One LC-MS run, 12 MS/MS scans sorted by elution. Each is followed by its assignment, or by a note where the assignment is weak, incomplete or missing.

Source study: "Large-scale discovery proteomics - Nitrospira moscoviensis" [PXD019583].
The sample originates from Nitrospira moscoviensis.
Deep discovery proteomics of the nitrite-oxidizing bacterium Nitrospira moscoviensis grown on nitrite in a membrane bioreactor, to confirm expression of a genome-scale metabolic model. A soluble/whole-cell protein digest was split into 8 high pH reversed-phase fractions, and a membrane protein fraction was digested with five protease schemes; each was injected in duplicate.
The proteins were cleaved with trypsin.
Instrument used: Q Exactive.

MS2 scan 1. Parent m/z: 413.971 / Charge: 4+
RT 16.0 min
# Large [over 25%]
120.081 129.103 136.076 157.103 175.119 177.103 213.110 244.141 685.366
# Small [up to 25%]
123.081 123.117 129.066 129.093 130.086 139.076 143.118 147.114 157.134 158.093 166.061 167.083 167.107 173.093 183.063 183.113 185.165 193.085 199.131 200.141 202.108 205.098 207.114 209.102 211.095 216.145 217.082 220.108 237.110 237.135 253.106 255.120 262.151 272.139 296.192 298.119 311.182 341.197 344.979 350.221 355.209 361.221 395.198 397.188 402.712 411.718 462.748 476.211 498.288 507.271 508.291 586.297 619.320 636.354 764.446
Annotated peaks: 175.119 = y1 +R | 262.151 = y2 +S | 361.221 = y3 +V | 508.291 = y4 +F | 636.354 = y5 +Q | 764.446 = y6 +K | 244.141 = b2 +RS | 341.197 = b3 +P | 158.093 = y1-NH3 | 619.320 = y5-NH3 | 507.271 = b5-H2O | 216.145 = a2 | 120.081 = imm. F | 136.076 = imm. Y
Proposed peptide: RSPPSEAYKQFVSR via the M+1 peak
Probability: 99%
Protein: Glycine-zipper-containing OmpA-like membrane domain-containing protein (NITMOv2_2440, A0A0K2GD29)
Neutral mass: 1651.855 Da (M+1 peak)

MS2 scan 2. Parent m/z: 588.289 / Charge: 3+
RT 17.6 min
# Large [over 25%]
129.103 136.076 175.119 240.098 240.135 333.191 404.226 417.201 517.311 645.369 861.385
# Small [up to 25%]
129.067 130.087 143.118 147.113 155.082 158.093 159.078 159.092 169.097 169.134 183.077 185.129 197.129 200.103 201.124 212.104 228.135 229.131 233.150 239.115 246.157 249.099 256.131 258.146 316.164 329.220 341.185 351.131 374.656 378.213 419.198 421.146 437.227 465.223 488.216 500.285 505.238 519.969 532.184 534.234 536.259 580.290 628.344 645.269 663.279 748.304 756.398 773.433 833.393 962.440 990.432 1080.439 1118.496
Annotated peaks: 175.119 = y1 +R | 246.157 = y2 +A | 333.191 = y3 +S | 404.226 = y4 +A | 517.311 = y5 +L | 645.369 = y6 +Q | 773.433 = y7 +Q | 200.103 = b2 +AQ | 465.223 = b4 +QH | 536.259 = b5 +A | 748.304 = b7 +N[Ammonia-loss]D | 374.656 = b7++ | 861.385 = b8 +L | 990.432 = b9 +E | 1118.496 = b10 +Q | 158.093 = y1-NH3 | 229.131 = y2-NH3 | 316.164 = y3-NH3 | 500.285 = y5-NH3 | 628.344 = y6-NH3 | 756.398 = y7-NH3 | 378.213 = y7-H2O++ | 183.077 = b2-NH3 | 437.227 = a4 | 833.393 = a8 | 962.440 = a9 | 159.078 = int. AS | 185.129 = int. LA | 421.146 = int. HAN[Ammonia-loss]D
Proposed peptide: AQQHAN[Ammonia-loss]DLEQQLASAR
Probability: 75%
Competing matches: anything else (25%)
Neutral mass: 1761.845 Da

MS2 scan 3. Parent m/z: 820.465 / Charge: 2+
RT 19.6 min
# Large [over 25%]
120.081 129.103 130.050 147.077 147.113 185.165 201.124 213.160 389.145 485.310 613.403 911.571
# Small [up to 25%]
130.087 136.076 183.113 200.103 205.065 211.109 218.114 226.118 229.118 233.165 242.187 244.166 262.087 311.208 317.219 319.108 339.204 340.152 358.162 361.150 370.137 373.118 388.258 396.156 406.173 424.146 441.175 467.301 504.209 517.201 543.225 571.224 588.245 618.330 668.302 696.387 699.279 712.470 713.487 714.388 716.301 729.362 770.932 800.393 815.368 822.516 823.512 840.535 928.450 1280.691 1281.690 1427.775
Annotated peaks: 147.113 = y1 +K | 317.219 = y3 +GL | 388.258 = y4 +A | 485.310 = y5 +P | 613.403 = y6 +K | 712.470 = y7 +V | 840.535 = y8 +Q | 911.571 = y9 +A | 1280.691 = y13 | 1427.775 = y14 +F | 714.388 = y14++ | 770.932 = y15++ +L | 213.160 = b2 +VL | 729.362 = b7 | 800.393 = b8 +A | 928.450 = b9 +Q | 129.103 = y1-H2O | 130.087 = y1-NH3 | 242.187 = y2-H2O | 823.512 = y8-NH3 | 618.330 = b12-NH3++ | 185.165 = a2 | 200.103 = int. QA | 226.118 = int. PAG | 339.204 = int. PAGL | 370.137 = int. D[Dehydrated]SGQ | 389.145 = int. FD[Dehydrated]SG | 120.081 = imm. F | 1281.690 = y13 isotope
Proposed peptide: VLFD[Dehydrated]SGQAQVKPAGLK
Probability: 70%
Competing matches: VLFDS[Dehydrated]GQAQVKPAGLK (15%); anything else (15%)
Protein: OmpA-like domain-containing protein (NITMOv2_2507, A0A0K2GD97)
Neutral mass: 1638.915 Da

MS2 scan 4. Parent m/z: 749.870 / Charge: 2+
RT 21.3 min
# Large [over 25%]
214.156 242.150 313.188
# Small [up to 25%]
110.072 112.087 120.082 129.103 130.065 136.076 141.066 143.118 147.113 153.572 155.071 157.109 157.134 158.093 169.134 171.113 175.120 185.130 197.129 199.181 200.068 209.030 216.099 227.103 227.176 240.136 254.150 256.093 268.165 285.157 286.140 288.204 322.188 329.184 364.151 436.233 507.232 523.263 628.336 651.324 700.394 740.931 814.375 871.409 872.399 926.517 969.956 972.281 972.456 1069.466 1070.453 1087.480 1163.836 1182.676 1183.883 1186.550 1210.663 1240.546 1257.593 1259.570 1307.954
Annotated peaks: 175.120 = y1 +R | 322.188 = y2 +F | 436.233 = y3 +N | 523.263 = y4 +S | 651.324 = y5 +Q | 871.409 = y7 +GY | 972.456 = y8 +T | 1087.480 = y9 +D | 1186.550 = y10 +V | 1257.593 = y11 +A | 242.150 = b2 +[Carbamidomethyl]-AI | 313.188 = b3 +A | 628.336 = b6 +VDT | 157.109 = y1-H2O | 158.093 = y1-NH3 | 1069.466 = y9-H2O | 1070.453 = y9-NH3 | 214.156 = a2 | 143.118 = int. AV-CO | 157.134 = int. IA-CO | 171.113 = int. AV | 185.130 = int. IA | 216.099 = int. QS | 286.140 = int. AVD | 112.087 = imm. R-NH3 | 120.082 = imm. F | 136.076 = imm. Y
Proposed peptide: [Carbamidomethyl]-AIAVDTGYQSNFR
Probability: 70%
Competing matches: anything else (30%)
Neutral mass: 1497.725 Da

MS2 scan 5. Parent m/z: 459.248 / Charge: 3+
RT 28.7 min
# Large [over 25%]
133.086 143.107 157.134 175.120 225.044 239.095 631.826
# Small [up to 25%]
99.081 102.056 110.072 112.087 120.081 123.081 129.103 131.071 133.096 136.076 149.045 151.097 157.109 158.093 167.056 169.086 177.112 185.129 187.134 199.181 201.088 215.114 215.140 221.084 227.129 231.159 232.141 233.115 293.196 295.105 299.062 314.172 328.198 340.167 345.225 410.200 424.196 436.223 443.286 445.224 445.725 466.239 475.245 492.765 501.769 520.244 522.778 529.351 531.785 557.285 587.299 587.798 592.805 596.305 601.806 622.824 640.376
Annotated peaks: 175.120 = y1 +R | 232.141 = y2 +G | 345.225 = y3 +I | 529.351 = y5 +AL | 475.245 = y9++ | 531.785 = y10++ +I | 596.305 = y11++ +E | 631.826 = y12++ +A | 185.129 = b2 +IA | 314.172 = b3 +E | 157.109 = y1-H2O | 158.093 = y1-NH3 | 215.114 = y2-NH3 | 328.198 = y3-NH3 | 466.239 = y9-H2O++ | 522.778 = y10-H2O++ | 587.299 = y11-H2O++ | 587.798 = y11-NH3++ | 622.824 = y12-H2O++ | 157.134 = a2 | 102.056 = imm. E | 112.087 = imm. R-NH3
Proposed peptide: IAEIPVGEALIGR with a calcium ion in place of two protons (+37.947 Da) (unlocalised)
Probability: 90%
Protein: ATP synthase subunit alpha (atpA, A0A0K2G725)
Neutral mass: 1374.722 Da

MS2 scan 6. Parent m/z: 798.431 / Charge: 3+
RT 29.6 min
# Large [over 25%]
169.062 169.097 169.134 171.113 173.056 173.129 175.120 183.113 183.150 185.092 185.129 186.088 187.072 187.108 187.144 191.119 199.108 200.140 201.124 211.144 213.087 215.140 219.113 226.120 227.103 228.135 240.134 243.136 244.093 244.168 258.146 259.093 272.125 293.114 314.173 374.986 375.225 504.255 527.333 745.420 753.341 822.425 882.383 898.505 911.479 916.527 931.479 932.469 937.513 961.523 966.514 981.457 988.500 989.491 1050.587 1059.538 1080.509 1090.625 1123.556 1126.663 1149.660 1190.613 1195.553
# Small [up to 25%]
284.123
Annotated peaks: 375.225 = y3 +VEK | 745.420 = y7 | 931.479 = y9 +GE | 988.500 = y10 +G | 1059.538 = y11 +A | 185.129 = b2 +AL | 314.173 = b3 +E | 937.513 = b8 | 1050.587 = b9 +I | 1149.660 = b10 +V | 258.146 = y2-H2O
Proposed peptide: ALEEPIRQIVANAGGEGS[Formyl]VVVEK
Probability: 35%
Competing matches: anything else (65%)
Neutral mass: 2392.271 Da

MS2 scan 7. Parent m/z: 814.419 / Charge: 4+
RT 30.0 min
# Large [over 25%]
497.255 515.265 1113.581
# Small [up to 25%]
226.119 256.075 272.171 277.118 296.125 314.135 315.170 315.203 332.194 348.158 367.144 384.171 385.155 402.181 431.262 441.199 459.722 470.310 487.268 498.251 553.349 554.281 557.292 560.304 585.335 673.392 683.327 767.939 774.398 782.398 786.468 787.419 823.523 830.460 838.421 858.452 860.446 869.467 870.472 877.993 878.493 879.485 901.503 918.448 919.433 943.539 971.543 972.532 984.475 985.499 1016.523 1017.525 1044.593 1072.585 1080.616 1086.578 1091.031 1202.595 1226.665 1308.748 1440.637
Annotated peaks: 315.203 = y3 +PAK | 1091.031 = y21++ | 787.419 = b7 | 858.452 = b8 +A | 971.543 = b9 +L | 1072.585 = b10 +T | 830.460 = a8 | 943.539 = a9 | 1044.593 = a10
Proposed peptide: MVVRDSVALTPSEIAEGQALMARPQDGDPAK via the M+2 peak
Probability: 60%
Competing matches: anything else (40%)
Neutral mass: 3253.647 Da (M+2 peak)

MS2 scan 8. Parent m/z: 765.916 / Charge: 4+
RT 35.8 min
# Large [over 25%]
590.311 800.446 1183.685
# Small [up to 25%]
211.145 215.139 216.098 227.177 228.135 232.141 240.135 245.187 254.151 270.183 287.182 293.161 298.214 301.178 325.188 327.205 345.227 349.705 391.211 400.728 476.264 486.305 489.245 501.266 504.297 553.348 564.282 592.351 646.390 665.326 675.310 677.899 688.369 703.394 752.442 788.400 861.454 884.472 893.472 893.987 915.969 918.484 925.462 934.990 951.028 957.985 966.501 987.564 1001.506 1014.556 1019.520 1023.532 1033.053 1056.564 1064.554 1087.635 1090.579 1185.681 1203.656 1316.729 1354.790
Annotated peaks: 232.141 = y2 +GR | 345.227 = y3 +I | 476.264 = y4 +M | 590.311 = y5 +N | 703.394 = y6 +I | 800.446 = y7 +P | 400.728 = y7++ | 391.211 = b3 +AYR | 504.297 = b4 +I | 301.178 = b5++ +P | 349.705 = b6++ +P | 861.454 = b7 +Y | 918.484 = b8 +G | 1019.520 = b9 +T | 1090.579 = b10 +A | 1203.656 = b11 +L | 1316.729 = b12 +L | 915.969 = b16++ | 966.501 = b17++ +T | 501.266 = b9-H2O++ | 957.985 = b17-NH3++ | 1064.554 = b19-H2O++ | 211.145 = int. IP | 215.139 = int. TL | 227.177 = int. LL | 228.135 = int. IN | 298.214 = int. ALL | 325.188 = int. PIN
Proposed peptide: AYRIPPYGTALLM[Oxidation]THETLTIPINMIGR via the M+2 peak
Probability: 98%
Protein: Putative dCTP deaminase (NITMOv2_3786, A0A0K2GHR9)
Neutral mass: 3059.635 Da (M+2 peak)

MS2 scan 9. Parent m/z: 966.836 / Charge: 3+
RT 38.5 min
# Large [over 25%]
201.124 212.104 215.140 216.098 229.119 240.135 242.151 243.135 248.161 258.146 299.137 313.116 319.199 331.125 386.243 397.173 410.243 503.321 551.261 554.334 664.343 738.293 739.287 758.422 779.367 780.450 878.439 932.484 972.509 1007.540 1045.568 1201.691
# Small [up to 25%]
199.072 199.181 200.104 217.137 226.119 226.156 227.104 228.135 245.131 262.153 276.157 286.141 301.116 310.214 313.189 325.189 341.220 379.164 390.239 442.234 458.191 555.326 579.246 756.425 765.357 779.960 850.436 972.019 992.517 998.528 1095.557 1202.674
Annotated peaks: 248.161 = y2 +TK | 319.199 = y3 +A | 390.239 = y4 +A | 503.321 = y5 +L | 758.422 = y15++ | 972.019 = y20++ | 1007.540 = y21++ +A | 216.098 = b2 +NT | 331.125 = b3 +D | 998.528 = y21-H2O++ | 199.072 = b2-NH3 | 313.116 = b3-H2O | 200.104 = int. GAA | 286.141 = int. LS[Formyl]G | 313.189 = int. AQL | 442.234 = int. LEAQ
Proposed peptide: NTDLEAQLAALS[Formyl]GAAGDKDRLAADLAATK
Probability: 25%
Competing matches: NTDLEAQLAALSGAAGDK[Formyl]DRLAADLAATK (10%); anything else (65%)
Neutral mass: 2897.486 Da

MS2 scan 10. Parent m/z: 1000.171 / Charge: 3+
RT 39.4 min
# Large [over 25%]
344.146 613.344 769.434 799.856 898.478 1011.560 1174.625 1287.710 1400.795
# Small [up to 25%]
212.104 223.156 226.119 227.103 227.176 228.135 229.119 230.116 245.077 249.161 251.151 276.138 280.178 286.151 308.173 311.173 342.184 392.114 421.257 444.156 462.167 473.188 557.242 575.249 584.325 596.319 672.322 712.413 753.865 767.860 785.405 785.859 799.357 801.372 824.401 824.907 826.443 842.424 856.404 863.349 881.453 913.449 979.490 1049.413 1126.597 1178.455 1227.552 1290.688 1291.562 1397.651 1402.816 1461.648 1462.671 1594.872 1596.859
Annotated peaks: 613.344 = y5 | 712.413 = y6 +V | 769.434 = y7 +G | 898.478 = y8 +E | 1011.560 = y9 +L | 1174.625 = y10 +Y | 1287.710 = y11 +L | 1400.795 = y12 +I | 1594.872 = y14 +GH | 229.119 = b2 +[Formyl]-SI | 344.146 = b3 +D | 473.188 = b4 +E | 863.349 = b7 +M[Oxidation]KD | 1049.413 = b9 +AD | 1178.455 = b10 +E | 1461.648 = b13 +LIG | 799.856 = b14++ +H | 856.404 = b15++ +I | 286.151 = y2-NH3 | 596.319 = y5-NH3 | 881.453 = y8-NH3 | 1397.651 = b13-CH4SO | 212.104 = int. PN | 223.156 = int. HI-CO | 227.176 = int. LI | 228.135 = int. VQ | 245.077 = int. DE | 251.151 = int. HI | 276.138 = int. M[Oxidation]K | 308.173 = int. IGH | 311.173 = int. VPN | 392.114 = int. DEM[Oxidation] | 421.257 = int. LIGH
Proposed peptide: [Formyl]-SIDEM[Oxidation]KDADELIGHILYLEGVPNVQR
Probability: 75%
Competing matches: S[Formyl]IDEM[Oxidation]KDADELIGHILYLEGVPNVQR (10%); anything else (15%)
Protein: Bacterioferritin (bfrB, A0A0K2G8K8)
Neutral mass: 2997.491 Da

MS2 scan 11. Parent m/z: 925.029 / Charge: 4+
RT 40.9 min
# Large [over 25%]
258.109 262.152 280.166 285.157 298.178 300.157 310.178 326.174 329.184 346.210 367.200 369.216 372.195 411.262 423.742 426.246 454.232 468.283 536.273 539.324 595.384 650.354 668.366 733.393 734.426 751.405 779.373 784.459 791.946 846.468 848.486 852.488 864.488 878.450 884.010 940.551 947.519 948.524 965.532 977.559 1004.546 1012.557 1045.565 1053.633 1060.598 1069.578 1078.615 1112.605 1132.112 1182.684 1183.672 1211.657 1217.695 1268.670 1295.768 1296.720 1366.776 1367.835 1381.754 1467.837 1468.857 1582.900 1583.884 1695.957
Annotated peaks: 346.210 = y3 +QAK | 784.459 = y7 | 940.551 = y8 +R | 1053.633 = y9 +L | 1182.684 = y10 +E | 1295.768 = y11 +I | 1467.837 = y13 +TA | 734.426 = y13++ | 1582.900 = y14 +D | 791.946 = y14++ | 1695.957 = y15 +I | 848.486 = y15++ | 884.010 = y16++ +A | 948.524 = y17++ +E | 1012.557 = y18++ +Q | 1112.605 = y20++ +SL | 1217.695 = y22++ +PI | 668.366 = b6 | 864.488 = b8 +PV | 965.532 = b9 +T | 1078.615 = b10 +L | 329.184 = y3-NH3 | 650.354 = b6-H2O | 846.468 = b8-H2O | 947.519 = b9-H2O | 1060.598 = b10-H2O | 258.109 = int. QE | 280.166 = int. PVT-H2O | 298.178 = int. PVT | 300.157 = int. AID | 326.174 = int. PID | 369.216 = int. APIS | 411.262 = int. PVTL | 454.232 = int. PIDQ | 595.384 = int. PVTLLA
Proposed peptide: LTPIDQPVTLLAPISLQEAIDTAIELRPEIVQAK via the M+1 peak
Probability: 99%
Protein: Putative Outer membrane efflux protein (NITMOv2_3577, A0A0K2GGL0)
Neutral mass: 3696.087 Da (M+1 peak)

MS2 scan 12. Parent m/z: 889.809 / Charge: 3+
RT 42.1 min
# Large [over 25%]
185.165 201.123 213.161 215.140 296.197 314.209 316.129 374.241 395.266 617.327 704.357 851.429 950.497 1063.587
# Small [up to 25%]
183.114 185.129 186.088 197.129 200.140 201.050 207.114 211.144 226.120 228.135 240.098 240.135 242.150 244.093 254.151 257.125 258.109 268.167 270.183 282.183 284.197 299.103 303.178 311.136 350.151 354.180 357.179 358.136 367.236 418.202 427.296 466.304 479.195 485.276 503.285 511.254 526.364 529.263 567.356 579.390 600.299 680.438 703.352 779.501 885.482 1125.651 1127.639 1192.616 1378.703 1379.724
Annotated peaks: 374.241 = y3 +NLK | 503.285 = y4 +E | 617.327 = y5 +N | 704.357 = y6 +S | 851.429 = y7 +F | 950.497 = y8 +V | 1063.587 = y9 +L | 1192.616 = y10 +E | 1378.703 = y11 +W | 213.161 = b2 +VL | 314.209 = b3 +T | 526.364 = b5 +VL | 1125.651 = b11 | 485.276 = y4-H2O | 600.299 = y5-NH3 | 296.197 = b3-H2O | 395.266 = b4-H2O | 579.390 = b6-H2O | 680.438 = b7-H2O | 779.501 = b8-H2O | 185.165 = a2 | 183.114 = int. TV-H2O | 185.129 = int. LA | 197.129 = int. LT-H2O | 200.140 = int. NL-CO | 201.123 = int. TV | 215.140 = int. LT | 228.135 = int. NL | 240.098 = int. EQ-H2O | 244.093 = int. NE | 258.109 = int. EQ | 284.197 = int. VLA | 316.129 = int. WE | 350.151 = int. YW | 357.179 = int. VEQ | 358.136 = int. NEN | 427.296 = int. LTVL | 479.195 = int. YWE
Proposed peptide: VLTVLATVEQAYWELVFSNENLK via the M+1 peak
Probability: 99%
Protein: Putative Outer membrane efflux protein (NITMOv2_3577, A0A0K2GGL0)
Neutral mass: 2666.405 Da (M+1 peak)